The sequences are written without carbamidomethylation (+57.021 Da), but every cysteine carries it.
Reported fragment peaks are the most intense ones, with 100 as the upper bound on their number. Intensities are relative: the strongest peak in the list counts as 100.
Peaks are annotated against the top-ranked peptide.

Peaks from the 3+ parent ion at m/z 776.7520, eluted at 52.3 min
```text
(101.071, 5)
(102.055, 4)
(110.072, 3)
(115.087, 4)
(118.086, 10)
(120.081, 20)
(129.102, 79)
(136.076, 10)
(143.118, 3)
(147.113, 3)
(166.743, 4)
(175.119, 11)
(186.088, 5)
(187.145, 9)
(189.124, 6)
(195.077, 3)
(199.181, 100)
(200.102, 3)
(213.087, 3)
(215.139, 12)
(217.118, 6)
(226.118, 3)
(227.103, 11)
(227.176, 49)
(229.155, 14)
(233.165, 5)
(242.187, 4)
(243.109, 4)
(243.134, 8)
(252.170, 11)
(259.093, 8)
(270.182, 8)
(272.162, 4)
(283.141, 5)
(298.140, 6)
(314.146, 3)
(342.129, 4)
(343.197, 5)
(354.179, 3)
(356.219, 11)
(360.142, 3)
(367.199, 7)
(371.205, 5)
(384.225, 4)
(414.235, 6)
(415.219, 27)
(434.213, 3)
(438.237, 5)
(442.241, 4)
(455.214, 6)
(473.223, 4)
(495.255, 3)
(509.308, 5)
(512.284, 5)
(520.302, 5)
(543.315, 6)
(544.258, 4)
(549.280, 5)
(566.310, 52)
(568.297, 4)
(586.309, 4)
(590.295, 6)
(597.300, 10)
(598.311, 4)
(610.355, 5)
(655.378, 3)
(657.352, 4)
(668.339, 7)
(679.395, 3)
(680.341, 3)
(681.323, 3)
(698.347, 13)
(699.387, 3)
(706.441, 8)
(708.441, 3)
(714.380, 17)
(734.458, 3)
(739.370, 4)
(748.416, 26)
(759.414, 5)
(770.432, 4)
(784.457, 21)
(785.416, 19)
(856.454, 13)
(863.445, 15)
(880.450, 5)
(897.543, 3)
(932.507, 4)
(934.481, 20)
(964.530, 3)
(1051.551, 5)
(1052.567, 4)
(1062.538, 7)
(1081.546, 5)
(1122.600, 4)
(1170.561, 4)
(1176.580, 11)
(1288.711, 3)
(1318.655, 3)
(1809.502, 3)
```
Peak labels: 118.086 (y1 +V) | 189.124 (y2 +A) | 415.219 (y4 +PE) | 543.315 (y5 +K) | 272.162 (y5 2+) | 657.352 (y6 +N) | 714.380 (y7 +G) | 785.416 (y8 +A) | 856.454 (y9 +A) | 1051.551 (y20 2+) | 227.176 (b2 +II) | 356.219 (b3 +E) | 586.309 (b5 +ET) | 699.387 (b6 +L) | 770.432 (b7 +A) | 568.297 (b5-H2O) | 199.181 (a2) | 200.102 (int. AAG) | 243.109 (int. AGN) | 298.140 (int. PEA) | 314.146 (int. AAGN) | 342.129 (int. EET-H2O) | 360.142 (int. EET) | 371.205 (int. AGNK) | 473.223 (int. IEET) | 102.055 (imm(E)) | 120.081 (imm(F))
Matches:
1) IIEETLALKFENAAAGNKPEAV (99%)
Modified residues: none
Chemical formula: C104H170N26O34
Calculated mass: 2327.2373 Da
Error: -1.3 ppm
Share of listed intensity explained: 37%
Protein: Actin-related protein 2/3 complex subunit 2 (ARPC2, O15144)
Taxon: Homo sapiens
Stretches of unproven order: E4-T5, L8-A13, P19-E20

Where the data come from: This one is from Homo sapiens. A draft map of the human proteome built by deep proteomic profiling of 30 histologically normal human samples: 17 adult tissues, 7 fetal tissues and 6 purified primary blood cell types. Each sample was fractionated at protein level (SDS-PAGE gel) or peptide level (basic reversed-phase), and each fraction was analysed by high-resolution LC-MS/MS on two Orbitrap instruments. Recorded for this sample: clinical group: histologically normal; time: adult; material: B cells; extract: basic reversed-phase peptide fractionation; method: basic reversed-phase fractionation, LTQ Orbitrap Velos; fraction: 12. MS/MS fragmentation: HCD.